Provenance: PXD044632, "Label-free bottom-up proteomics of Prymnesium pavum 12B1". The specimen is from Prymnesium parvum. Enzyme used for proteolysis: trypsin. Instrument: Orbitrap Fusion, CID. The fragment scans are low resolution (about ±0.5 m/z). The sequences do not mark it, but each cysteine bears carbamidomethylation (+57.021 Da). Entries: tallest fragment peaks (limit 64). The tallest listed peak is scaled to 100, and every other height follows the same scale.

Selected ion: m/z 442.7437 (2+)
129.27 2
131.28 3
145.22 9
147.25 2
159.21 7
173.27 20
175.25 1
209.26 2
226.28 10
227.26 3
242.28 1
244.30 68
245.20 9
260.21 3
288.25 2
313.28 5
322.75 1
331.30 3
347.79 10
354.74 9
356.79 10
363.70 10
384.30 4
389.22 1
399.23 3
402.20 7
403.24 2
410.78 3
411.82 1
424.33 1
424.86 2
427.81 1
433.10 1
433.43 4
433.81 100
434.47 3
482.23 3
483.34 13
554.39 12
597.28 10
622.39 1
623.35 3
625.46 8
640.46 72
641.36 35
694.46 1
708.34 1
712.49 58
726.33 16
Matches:
1. TASAAPAAPK, very high
Mods: none; Monoisotopic mass: 883.4763 Da; Share of listed intensity explained: 61%; From protein: Uncharacterized protein (AB1Y20_013992, A0AB34IHB8); Position in protein: 42-51; Neutral mass: 883.473 Da; Order taken from the database: T1-A2, P6-A8, P9-K10
Fragment annotation:
244.30,y2
483.34,y5
554.39,y6
625.46,y7
712.49,y8
356.79,y8++
173.27,b2
260.21,b3
331.30,b4
402.20,b5
226.28,y2-H2O
347.79,y8-H2O++
384.30,b5-H2O
623.35,b8-H2O
145.22,a2
433.81,precursor-H2O++
403.24,b5 M+1